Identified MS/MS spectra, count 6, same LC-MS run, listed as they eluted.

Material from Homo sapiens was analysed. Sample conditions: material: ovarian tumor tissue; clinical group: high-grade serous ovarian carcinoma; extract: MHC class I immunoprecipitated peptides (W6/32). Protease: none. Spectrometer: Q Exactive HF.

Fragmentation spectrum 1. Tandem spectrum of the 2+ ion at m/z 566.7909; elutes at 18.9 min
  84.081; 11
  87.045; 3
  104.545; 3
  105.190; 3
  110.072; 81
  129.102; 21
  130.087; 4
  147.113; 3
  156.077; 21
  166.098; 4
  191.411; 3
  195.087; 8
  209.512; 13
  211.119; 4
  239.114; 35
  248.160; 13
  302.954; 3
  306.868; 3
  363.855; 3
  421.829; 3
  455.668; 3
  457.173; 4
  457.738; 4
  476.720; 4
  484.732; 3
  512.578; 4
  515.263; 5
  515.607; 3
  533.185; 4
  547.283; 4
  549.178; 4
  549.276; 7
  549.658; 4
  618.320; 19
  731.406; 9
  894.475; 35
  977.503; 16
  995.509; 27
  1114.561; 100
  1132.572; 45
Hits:
* HTYLANGQTK (high)
Mass error: -0.0 ppm
Bonds covered: 7 of 9
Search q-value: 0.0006
Protein's organism: Homo sapiens
Order taken from the database: N6-Q8
Assigned peaks:
mz,ion
84.081,K-NH3 immonium
110.072,H immonium
129.102,y1-H2O+
130.087,y1-NH3+
147.113,y1+
211.119,a2+
239.114,b2+
248.160,y2+
484.732,b9-H2O++
515.263,b4+
547.283,y5+
618.320,y6+
731.406,y7+
894.475,y8+
977.503,y9-H2O+
995.509,y9+
1132.572,prec+

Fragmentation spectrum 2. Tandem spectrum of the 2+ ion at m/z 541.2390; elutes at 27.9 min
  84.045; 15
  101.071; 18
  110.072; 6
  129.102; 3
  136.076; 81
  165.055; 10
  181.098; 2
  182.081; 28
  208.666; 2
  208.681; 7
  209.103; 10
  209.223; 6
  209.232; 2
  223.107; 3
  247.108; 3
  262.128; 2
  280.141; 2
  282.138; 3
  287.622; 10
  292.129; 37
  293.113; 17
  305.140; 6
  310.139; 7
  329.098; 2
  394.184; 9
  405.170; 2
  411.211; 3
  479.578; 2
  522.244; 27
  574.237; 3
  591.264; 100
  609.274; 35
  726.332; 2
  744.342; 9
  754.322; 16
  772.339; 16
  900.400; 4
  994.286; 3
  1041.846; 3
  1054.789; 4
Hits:
* HAANQSYQY (high)
Mass error: +0.9 ppm
Bonds covered: 7 of 8
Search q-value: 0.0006
Protein's organism: Homo sapiens
Order taken from the database: H1-A2
Assigned peaks:
mz,ion
84.045,Q-NH3 immonium
101.071,Q immonium
110.072,H immonium
136.076,Y immonium
182.081,y1+
209.103,b2+
262.128,b3-H2O+
280.141,b3+
292.129,y2-H2O+
293.113,y2-NH3+
305.140,b6++
310.139,y2+
394.184,b4+
522.244,b5+
591.264,b6-H2O+
609.274,b6+
744.342,a7+
754.322,b7-H2O+
772.339,b7+
900.400,b8+

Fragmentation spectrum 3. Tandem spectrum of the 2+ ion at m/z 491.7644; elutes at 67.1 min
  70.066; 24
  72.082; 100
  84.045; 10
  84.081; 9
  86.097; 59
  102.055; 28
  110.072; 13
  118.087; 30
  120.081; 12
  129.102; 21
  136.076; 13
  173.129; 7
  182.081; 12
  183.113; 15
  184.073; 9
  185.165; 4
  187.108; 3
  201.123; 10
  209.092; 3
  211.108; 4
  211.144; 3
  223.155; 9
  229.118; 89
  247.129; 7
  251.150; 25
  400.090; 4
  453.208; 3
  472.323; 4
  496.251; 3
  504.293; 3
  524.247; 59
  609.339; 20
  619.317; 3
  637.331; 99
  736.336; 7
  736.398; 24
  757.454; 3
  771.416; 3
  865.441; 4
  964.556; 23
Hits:
* HLSDAIVEV (fairly high)
Mass error: +1.2 ppm
Bonds covered: 6 of 8
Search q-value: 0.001
Protein's organism: Homo sapiens
Order taken from the database: H1-L2, S3-D4
Assigned peaks:
mz,ion
72.082,V immonium
84.045,E-H2O immonium
86.097,L/I immonium
102.055,E immonium
110.072,H immonium
118.087,y1+
173.129,int LS-CO
183.113,int LS-H2O
201.123,int LS
223.155,a2+
229.118,y2-H2O+
247.129,y2+
251.150,b2+
453.208,b4+
496.251,a5+
524.247,b5+
609.339,a6+
619.317,b6-H2O+
637.331,b6+
736.398,b7+
865.441,b8+

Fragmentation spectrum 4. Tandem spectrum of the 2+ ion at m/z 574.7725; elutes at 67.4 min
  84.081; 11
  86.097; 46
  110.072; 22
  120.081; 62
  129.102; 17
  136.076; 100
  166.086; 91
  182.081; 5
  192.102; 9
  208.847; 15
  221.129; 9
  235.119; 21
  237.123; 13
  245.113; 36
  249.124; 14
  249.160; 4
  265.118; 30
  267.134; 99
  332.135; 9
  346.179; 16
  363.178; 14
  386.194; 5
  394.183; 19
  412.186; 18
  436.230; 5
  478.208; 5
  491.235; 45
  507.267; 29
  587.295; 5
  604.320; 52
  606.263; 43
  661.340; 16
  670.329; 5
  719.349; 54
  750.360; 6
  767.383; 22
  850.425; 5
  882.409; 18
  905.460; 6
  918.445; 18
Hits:
* DPHQQIYTF (high)
Mass error: +0.5 ppm
Bonds covered: 5 of 8
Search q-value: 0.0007
Protein's organism: Homo sapiens
Order taken from the database: D1-Q4
Assigned peaks:
mz,ion
86.097,L/I immonium
110.072,H immonium
120.081,F immonium
136.076,Y immonium
166.086,y1+
235.119,int PH
237.123,int YT-CO
249.124,y2-H2O+
265.118,int YT
267.134,y2+
332.135,b3-H2O+
363.178,int PHQ
394.183,int HQQ
412.186,y3-H2O+
478.208,b4+
491.235,int PHQQ
507.267,int HQQI
604.320,int PHQQI
606.263,b5+
719.349,b6+
767.383,int PHQQIY
882.409,b7+
918.445,y7-H2O+

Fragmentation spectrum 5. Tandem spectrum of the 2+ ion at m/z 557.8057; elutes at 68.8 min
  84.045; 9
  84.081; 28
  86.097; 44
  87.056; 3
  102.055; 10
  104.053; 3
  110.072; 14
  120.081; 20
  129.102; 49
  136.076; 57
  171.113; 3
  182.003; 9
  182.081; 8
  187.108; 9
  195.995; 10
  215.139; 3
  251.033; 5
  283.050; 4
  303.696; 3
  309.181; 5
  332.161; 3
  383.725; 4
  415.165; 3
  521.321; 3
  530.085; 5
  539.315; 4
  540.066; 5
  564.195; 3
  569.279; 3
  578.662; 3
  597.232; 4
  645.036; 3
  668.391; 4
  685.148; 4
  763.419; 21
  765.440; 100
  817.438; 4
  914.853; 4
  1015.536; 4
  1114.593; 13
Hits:
* VSYPFFRAK (high)
Mass error: -0.2 ppm
Bonds covered: 5 of 8
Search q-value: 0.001
Protein's organism: Homo sapiens
Order taken from the database: F6-K9
Assigned peaks:
mz,ion
84.081,K-NH3 immonium
120.081,F immonium
129.102,y1-H2O+
136.076,Y immonium
187.108,b2+
332.161,b3-H2O+
521.321,y4+
668.391,y5+
765.440,y6+
1015.536,y8+

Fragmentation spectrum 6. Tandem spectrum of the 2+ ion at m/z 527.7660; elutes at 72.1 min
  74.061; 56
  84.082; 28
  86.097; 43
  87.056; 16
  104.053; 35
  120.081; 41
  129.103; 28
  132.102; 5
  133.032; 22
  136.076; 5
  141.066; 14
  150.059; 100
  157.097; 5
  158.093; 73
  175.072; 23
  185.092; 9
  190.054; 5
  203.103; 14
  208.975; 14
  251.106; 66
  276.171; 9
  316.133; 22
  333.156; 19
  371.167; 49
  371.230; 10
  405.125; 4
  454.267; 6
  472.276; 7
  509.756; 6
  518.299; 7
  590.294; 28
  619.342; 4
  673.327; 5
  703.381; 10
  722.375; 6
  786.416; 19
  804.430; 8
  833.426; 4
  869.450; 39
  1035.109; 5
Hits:
* NAFKEITTM (high)
Mass error: +0.9 ppm
Bonds covered: 6 of 8
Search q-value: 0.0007
Protein's organism: Homo sapiens
Order taken from the database: N1-A2, K4-E5
Assigned peaks:
mz,ion
74.061,T immonium
84.082,K-NH3 immonium
86.097,L/I immonium
87.056,a1+
104.053,M immonium
120.081,F immonium
150.059,y1+
158.093,a2+
185.092,int TT-H2O
203.103,int TT
251.106,y2+
276.171,int FK
316.133,b3-NH3+
333.156,b3+
371.230,int KEI
472.276,int KEIT
518.299,int FKEI
590.294,b5+
703.381,b6+
722.375,y6+
786.416,b7-H2O+
804.430,b7+
869.450,y7+